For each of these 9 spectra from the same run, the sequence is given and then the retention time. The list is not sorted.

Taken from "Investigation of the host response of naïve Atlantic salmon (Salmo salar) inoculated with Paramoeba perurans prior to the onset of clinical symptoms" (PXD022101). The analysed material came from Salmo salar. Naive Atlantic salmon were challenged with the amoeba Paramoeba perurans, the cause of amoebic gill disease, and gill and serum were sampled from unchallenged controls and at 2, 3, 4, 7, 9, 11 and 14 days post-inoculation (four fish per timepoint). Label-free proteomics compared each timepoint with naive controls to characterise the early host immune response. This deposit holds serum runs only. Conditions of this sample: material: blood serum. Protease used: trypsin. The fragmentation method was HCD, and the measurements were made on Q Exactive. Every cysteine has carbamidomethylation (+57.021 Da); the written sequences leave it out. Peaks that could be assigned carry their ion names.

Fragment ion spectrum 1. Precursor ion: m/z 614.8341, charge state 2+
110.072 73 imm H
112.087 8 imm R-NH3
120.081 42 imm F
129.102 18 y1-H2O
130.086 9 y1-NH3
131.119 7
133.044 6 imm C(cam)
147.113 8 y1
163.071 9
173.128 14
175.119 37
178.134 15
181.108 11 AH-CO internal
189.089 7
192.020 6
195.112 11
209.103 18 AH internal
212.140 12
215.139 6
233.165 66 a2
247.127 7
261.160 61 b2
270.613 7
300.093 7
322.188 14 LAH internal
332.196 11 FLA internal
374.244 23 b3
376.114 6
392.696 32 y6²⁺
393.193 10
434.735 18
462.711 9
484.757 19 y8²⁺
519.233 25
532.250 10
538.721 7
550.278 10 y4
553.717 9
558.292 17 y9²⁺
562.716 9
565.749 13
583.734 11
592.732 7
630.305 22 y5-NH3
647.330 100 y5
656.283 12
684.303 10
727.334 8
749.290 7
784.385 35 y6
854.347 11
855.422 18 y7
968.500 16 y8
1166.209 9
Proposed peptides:
1. LFLAHPSCRK	confident, 99%
Recorded at 14.4 min

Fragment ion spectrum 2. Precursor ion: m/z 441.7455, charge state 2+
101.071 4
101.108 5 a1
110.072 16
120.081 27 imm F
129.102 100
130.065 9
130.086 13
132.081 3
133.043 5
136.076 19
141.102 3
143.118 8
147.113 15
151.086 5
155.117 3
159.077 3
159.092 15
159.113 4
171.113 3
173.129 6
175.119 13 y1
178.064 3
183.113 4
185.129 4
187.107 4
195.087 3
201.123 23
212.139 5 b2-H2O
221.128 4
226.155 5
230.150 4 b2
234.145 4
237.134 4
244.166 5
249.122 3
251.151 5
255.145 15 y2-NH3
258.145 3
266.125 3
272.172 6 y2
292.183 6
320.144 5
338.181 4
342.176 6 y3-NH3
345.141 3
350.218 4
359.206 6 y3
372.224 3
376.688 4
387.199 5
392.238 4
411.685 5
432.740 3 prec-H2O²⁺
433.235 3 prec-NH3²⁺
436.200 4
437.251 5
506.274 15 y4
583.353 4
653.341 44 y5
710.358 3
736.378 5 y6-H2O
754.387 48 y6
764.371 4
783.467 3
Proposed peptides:
1. KTFFSPR	confident, 99%
Recorded at 18.2 min

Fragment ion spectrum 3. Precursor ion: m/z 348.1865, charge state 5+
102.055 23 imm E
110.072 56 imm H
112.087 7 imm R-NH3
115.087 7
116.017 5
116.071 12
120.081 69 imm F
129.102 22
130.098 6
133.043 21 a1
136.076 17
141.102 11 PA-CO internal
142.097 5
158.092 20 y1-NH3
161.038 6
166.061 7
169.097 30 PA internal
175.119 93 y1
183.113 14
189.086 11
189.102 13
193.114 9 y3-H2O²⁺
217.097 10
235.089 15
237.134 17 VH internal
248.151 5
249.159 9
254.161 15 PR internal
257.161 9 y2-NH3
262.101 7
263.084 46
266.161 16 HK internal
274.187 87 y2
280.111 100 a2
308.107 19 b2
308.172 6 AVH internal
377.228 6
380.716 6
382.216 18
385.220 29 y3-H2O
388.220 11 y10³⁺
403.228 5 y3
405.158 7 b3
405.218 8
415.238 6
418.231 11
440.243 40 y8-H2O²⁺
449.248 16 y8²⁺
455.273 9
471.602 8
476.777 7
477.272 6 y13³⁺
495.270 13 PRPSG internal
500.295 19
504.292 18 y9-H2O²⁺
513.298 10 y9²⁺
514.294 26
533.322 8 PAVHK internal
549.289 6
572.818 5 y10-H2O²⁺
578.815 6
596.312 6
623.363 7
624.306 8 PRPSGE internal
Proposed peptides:
1. CFPAVHKPRPSGEVR	confident, 99%
Recorded at 14.1 min

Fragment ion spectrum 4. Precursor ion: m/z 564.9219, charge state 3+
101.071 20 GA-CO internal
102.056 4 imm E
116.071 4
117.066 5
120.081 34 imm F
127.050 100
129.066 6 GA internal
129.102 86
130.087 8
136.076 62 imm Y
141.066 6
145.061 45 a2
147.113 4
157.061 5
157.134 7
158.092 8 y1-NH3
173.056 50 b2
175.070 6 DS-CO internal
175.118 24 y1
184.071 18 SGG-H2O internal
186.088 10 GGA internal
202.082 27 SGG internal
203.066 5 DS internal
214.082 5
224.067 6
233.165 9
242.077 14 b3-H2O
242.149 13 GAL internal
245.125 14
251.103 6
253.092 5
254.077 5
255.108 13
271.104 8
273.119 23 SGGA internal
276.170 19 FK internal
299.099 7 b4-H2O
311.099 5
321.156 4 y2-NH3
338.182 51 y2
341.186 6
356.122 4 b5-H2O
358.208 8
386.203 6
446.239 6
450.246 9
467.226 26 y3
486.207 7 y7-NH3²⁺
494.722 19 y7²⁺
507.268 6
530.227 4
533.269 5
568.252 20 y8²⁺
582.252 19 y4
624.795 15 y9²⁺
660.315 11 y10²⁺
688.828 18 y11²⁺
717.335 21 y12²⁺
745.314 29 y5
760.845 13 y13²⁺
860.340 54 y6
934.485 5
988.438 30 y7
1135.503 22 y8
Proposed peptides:
1. GDSGGALFKDYDEYR	confident, 99%
Recorded at 31.2 min

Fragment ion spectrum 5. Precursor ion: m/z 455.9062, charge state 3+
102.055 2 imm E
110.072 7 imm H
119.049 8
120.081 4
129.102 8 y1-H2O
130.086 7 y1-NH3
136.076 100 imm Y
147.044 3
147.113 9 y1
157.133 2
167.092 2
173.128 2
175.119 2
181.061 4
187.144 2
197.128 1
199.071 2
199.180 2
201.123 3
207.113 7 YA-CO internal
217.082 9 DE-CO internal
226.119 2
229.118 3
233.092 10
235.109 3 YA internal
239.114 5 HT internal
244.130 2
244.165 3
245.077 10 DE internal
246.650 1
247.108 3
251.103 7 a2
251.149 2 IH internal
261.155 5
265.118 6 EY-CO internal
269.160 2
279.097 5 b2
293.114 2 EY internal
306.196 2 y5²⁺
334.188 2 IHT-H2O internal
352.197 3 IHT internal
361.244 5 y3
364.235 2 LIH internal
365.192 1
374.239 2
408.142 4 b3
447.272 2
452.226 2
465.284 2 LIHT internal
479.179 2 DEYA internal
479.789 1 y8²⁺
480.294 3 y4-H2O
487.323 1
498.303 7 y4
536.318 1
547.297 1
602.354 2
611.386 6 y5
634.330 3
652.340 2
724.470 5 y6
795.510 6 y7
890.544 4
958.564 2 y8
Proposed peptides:
1. YDEYALIHTIK	confident, 99%
Recorded at 33.4 min

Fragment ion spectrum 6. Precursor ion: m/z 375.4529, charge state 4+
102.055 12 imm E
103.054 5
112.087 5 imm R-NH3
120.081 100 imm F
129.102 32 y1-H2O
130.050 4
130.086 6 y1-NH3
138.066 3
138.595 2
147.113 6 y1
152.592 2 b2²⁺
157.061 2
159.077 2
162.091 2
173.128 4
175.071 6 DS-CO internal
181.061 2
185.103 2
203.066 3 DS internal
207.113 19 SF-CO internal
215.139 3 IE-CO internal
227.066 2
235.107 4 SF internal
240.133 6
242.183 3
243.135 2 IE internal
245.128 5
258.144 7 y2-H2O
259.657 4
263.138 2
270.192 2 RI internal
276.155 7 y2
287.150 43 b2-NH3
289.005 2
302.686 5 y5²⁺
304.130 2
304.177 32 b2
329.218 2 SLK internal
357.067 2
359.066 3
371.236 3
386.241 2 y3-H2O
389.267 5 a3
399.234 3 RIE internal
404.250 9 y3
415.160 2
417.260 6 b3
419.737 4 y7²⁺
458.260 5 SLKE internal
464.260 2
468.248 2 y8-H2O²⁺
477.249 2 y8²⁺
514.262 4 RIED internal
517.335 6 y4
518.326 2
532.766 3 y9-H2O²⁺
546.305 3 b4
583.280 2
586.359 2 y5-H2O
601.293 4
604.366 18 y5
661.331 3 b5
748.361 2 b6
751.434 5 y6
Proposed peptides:
1. FRIEDSFSLKEK	confident, 99%
Recorded at 31.0 min

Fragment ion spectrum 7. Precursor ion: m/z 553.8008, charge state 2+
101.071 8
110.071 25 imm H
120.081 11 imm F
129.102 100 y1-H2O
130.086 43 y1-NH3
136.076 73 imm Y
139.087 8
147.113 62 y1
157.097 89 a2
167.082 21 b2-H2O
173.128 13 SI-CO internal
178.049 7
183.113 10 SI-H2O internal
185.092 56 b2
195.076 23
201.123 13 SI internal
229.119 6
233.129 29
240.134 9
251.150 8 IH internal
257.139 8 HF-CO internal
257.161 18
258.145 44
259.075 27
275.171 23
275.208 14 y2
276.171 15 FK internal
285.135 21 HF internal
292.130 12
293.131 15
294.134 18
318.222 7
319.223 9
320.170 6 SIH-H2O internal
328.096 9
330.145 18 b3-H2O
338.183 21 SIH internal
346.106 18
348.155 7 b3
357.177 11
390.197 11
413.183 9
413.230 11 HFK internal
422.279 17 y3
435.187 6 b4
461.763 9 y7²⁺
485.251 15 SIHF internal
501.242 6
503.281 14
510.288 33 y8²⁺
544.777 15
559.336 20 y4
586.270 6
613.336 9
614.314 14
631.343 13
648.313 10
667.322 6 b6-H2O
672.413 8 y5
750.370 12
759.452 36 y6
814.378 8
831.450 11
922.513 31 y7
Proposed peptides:
1. SPYSIHFKK	confident, 99%
Recorded at 16.7 min

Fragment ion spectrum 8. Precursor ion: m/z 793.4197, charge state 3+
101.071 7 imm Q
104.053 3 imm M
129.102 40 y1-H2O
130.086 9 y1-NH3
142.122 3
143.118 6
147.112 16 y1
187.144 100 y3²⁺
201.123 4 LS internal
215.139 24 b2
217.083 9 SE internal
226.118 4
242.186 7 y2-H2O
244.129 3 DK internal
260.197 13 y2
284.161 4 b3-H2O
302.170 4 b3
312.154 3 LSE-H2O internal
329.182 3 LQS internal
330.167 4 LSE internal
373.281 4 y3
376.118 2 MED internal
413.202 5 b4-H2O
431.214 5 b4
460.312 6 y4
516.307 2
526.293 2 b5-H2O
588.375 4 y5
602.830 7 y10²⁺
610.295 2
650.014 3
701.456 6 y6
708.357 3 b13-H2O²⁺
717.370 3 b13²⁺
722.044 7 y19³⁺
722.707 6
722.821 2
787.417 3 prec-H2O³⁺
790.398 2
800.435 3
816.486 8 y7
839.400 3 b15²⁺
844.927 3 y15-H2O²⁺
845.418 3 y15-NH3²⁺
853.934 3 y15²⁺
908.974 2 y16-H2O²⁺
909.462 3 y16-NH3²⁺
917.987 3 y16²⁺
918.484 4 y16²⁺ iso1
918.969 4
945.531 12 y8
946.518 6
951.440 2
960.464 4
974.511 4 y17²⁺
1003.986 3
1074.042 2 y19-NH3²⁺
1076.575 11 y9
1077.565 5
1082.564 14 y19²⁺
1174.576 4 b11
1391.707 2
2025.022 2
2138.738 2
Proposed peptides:
1. TLSELKQTSADKMEDLQSLLK	confident, 99%
Recorded at 41.8 min

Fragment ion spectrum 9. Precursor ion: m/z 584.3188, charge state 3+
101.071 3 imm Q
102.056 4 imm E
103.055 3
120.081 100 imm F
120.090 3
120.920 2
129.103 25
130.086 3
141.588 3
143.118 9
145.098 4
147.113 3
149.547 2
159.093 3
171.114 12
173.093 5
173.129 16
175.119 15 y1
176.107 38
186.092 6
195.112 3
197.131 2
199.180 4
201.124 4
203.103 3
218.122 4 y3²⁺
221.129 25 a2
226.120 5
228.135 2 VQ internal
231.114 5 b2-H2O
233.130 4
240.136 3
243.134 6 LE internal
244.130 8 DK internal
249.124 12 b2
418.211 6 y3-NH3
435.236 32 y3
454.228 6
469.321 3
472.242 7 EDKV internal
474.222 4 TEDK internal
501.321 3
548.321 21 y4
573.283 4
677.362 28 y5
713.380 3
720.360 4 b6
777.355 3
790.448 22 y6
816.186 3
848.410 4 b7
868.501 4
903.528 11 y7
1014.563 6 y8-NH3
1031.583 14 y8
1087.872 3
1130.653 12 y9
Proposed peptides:
1. FTEDKVQLLELPYR	confident, 99%
Recorded at 40.2 min